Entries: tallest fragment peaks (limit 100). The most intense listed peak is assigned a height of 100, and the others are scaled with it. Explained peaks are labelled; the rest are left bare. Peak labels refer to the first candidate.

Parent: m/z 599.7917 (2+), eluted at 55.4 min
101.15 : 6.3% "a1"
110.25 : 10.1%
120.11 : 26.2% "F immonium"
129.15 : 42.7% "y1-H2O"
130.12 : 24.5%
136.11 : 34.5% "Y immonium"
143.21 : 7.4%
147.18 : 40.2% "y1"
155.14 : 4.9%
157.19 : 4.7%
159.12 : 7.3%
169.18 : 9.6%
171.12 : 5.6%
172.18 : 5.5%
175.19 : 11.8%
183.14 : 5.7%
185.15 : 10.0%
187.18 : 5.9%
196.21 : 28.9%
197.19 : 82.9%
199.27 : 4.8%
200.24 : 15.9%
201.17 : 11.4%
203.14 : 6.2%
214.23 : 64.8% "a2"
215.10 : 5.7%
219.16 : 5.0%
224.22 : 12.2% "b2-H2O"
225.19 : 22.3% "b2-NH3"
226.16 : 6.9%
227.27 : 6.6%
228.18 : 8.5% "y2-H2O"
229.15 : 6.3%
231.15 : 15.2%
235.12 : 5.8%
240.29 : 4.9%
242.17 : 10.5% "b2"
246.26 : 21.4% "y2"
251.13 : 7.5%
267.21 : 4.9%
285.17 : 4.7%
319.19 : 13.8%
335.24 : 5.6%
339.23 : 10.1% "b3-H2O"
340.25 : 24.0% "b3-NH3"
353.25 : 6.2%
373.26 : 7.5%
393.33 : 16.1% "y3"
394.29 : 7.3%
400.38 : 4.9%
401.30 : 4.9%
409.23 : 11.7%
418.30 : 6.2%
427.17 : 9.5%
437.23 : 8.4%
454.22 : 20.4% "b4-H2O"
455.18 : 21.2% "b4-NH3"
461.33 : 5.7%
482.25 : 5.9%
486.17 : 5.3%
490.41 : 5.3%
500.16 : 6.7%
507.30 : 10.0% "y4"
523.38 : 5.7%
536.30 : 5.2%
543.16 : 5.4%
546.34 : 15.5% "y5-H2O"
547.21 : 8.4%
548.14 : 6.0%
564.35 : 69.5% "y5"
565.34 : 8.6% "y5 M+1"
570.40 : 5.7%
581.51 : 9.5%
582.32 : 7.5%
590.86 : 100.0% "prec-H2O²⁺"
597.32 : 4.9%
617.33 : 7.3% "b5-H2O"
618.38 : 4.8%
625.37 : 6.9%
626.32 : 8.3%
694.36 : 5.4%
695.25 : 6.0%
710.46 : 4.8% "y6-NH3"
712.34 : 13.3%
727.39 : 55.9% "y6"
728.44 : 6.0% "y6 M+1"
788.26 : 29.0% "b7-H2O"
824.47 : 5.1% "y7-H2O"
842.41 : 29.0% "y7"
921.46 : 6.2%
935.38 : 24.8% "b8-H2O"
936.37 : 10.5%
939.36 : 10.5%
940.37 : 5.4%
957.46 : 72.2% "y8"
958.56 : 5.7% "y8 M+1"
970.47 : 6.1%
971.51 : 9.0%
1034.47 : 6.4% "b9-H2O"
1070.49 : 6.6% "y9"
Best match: QIDDYGNFVK
Reliability: 99%
Modifications: none; Monoisotopic mass: 1197.5666 Da; Mass error: +1.9 ppm; Intensity explained: 58%; Bonds covered: 9 of 9; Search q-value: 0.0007; Residues the ladder does not order: none

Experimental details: Taxon: Salmonella phage SPN3US. Recorded for this sample: material: cells; medium: M9CA medium with glucose. enzyme=trypsin. For these measurements the instrument was Orbitrap Fusion Lumos. Fragment tolerance: 0.5 m/z.